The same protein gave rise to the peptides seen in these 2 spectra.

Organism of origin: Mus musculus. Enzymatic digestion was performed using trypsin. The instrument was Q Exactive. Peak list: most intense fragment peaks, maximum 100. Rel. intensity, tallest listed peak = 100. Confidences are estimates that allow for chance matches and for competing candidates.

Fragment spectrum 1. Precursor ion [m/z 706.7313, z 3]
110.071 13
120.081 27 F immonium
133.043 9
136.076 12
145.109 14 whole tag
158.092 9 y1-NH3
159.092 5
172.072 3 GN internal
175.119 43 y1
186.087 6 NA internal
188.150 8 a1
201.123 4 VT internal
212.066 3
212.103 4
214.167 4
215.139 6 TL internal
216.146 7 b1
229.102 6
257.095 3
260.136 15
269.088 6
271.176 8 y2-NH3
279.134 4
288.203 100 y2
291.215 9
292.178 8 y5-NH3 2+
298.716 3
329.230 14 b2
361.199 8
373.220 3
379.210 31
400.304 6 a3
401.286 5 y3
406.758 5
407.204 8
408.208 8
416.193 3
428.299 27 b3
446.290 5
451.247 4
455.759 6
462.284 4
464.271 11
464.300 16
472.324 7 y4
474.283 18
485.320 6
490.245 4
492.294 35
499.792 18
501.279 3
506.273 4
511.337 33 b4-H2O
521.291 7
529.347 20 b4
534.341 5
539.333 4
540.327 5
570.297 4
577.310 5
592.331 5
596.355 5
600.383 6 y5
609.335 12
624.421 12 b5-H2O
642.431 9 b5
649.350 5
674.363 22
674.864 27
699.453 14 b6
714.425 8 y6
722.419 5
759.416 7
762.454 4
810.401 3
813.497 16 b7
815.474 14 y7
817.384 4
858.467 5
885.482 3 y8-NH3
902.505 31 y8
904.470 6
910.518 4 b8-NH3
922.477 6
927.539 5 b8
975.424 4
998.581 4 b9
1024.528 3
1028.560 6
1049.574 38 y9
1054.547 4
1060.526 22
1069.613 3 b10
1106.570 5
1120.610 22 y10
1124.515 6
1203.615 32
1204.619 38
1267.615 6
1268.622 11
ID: [iTRAQ4plex]-ALVTLGNNAAFSTNQAIIR
Estimated confidence: 0.99

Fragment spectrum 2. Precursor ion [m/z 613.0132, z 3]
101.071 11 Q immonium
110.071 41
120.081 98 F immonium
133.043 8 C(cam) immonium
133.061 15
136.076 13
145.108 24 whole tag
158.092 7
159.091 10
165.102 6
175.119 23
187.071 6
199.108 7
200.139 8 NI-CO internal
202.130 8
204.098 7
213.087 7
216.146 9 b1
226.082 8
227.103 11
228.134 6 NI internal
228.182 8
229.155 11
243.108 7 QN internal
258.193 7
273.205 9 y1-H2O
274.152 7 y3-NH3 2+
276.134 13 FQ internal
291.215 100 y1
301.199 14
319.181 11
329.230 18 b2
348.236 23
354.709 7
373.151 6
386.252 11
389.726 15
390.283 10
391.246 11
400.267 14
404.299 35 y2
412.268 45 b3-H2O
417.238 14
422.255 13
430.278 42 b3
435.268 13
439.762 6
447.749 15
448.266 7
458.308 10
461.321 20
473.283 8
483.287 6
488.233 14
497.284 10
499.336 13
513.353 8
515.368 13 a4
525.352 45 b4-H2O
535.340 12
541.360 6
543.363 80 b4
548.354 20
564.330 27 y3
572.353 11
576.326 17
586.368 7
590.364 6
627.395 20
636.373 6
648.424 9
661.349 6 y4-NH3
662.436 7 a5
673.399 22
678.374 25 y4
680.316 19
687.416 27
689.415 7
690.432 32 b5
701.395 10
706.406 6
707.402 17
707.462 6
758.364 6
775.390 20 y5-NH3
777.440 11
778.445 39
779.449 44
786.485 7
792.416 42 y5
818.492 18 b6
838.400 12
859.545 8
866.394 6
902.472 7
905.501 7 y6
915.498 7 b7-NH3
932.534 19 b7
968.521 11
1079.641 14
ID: [iTRAQ4plex]-ALTLFQNINNC[Carbamidomethyl]LK[iTRAQ4plex]
Estimated confidence: 0.99

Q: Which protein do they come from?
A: Armadillo repeat-containing protein 10 (Armc10, Q9D0L7).

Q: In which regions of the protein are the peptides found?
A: ALVTLGNNAAFSTNQAIIR (80-98), ALTLFQNINNCLK (243-255).

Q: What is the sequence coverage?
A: Coverage 10% (32/306 residues).